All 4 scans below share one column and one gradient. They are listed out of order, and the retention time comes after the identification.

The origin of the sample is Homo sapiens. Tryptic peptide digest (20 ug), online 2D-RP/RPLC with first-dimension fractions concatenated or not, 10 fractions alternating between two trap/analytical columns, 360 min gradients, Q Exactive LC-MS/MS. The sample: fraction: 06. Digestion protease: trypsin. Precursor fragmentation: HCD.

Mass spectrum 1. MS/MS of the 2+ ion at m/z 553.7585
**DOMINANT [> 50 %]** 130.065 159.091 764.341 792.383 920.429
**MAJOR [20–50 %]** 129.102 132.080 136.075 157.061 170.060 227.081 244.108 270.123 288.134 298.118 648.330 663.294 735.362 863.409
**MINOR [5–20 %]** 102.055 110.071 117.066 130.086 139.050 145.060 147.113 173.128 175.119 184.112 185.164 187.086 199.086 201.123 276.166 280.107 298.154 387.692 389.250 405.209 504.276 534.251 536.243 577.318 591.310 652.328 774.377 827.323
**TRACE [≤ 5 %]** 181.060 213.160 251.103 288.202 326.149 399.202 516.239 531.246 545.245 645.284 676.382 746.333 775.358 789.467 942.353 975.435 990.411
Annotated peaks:
- 102.055: Imm-E
- 159.091: Imm-W
- 175.119: y_1
- 244.108: b_2
- 276.166: y_2
- 405.209: y_3
- 516.239: y_4-H2O
- 534.251: y_4
- 545.245: prec-NH3++
- 645.284: y_5-H2O
- 663.294: y_5
- 746.333: y_6-H2O
- 764.341: y_6
- 863.409: y_7
- 920.429: y_8
Sequence: WGVTEEETR [almost certain]
Looks chimeric with: EWGSGSDTLR [z=2] - y_2 288.202, y_3 389.250, y_4 504.276, y_5 591.310, y_6 648.330, y_7 735.362, y_8 792.383
RT (min): 98.4

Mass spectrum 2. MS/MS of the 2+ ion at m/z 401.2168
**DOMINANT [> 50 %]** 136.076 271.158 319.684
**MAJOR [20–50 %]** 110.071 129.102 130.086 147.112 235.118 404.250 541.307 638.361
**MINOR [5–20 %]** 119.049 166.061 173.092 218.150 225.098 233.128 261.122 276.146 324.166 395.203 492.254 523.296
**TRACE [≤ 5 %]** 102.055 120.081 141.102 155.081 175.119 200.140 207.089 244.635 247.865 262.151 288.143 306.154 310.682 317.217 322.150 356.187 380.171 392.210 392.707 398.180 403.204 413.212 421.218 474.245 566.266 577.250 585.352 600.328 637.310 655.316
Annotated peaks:
- 110.071: Imm-H
- 129.102: y_1-H2O
- 130.086: y_1-NH3
- 136.076: Imm-Y
- 147.112: y_1
- 200.140: y_2-H2O
- 207.089: HS-H2O internal
- 218.150: y_2
- 225.098: HS internal
- 233.128: a_2
- 235.118: PH internal
- 261.122: b_2
- 262.151: y_5-H2O++
- 271.158: y_5++
- 306.154: HSV-H2O internal
- 310.682: y_6-H2O++
- 317.217: y_3
- 319.684: y_6++
- 322.150: PHS internal
- 324.166: HSV internal
- 380.171: b_3-H2O
- 392.210: prec-H2O++
- 395.203: HSVA internal
- 398.180: b_3
- 404.250: y_4
- 421.218: PHSV internal
- 492.254: PHSVA internal
- 523.296: y_5-H2O
- 541.307: y_5
- 566.266: b_5-H2O
- 637.310: b_6-H2O
- 638.361: y_6
- 655.316: b_6
Sequence: YPHSVAK [almost certain]
RT (min): 43.8

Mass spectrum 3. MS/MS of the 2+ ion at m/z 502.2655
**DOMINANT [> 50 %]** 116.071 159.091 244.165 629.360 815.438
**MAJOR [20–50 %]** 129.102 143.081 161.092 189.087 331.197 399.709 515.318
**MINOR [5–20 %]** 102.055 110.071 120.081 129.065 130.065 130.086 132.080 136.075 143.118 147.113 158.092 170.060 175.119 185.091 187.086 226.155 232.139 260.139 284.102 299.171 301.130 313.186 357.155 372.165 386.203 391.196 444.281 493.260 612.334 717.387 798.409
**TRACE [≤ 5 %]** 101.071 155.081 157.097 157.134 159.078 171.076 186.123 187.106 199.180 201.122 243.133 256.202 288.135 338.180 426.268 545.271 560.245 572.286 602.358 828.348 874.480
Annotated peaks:
- 129.102: y_1-H2O
- 130.086: y_1-NH3
- 147.113: y_1
- 157.097: SP-CO internal
- 159.091: Imm-W
- 161.092: a_2
- 171.076: b_2-H2O
- 185.091: SP internal
- 189.087: b_2
- 201.122: LS internal
- 226.155: y_2-H2O
- 244.165: y_2
- 260.139: TW-CO internal
- 288.135: TW internal
- 299.171: NAL internal
- 301.130: WN internal
- 313.186: y_3-H2O
- 331.197: y_3
- 357.155: b_3-H2O
- 372.165: WNA internal
- 386.203: NALS internal
- 399.709: y_7-NH3++
- 426.268: y_4-H2O
- 444.281: y_4
- 493.260: prec-H2O++
- 515.318: y_5
- 560.245: b_5
- 612.334: y_6-NH3
- 629.360: y_6
- 798.409: y_7-NH3
- 815.438: y_7
Sequence: STWNALSPK [almost certain]
RT (min): 126.5

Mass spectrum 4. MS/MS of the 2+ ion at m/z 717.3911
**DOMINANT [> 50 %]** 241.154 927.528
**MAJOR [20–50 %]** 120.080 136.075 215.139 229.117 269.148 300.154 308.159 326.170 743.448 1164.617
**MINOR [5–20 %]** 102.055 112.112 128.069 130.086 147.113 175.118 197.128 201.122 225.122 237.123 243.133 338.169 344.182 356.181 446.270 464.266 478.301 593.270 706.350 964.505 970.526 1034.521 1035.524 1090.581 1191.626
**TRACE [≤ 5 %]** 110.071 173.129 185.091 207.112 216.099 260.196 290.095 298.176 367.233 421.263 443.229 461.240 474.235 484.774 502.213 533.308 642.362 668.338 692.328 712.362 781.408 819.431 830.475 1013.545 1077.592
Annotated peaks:
- 102.055: a_1
- 130.086: y_1-NH3
- 136.075: Imm-Y
- 147.113: y_1
- 173.129: LS-CO internal
- 185.091: PS internal
- 201.122: LS internal
- 215.139: a_2
- 225.122: b_2-H2O
- 243.133: b_2
- 260.196: y_2
- 298.176: SPL internal
- 326.170: b_3-H2O
- 344.182: b_3
- 446.270: y_3
- 464.266: y_8++
- 533.308: y_4
- 668.338: PSPLSW internal
- 743.448: y_6
- 830.475: y_7
- 927.528: y_8
- 1090.581: y_9
- 1191.626: y_10
Sequence: EITYPSPLSWIK [almost certain]
RT (min): 247.6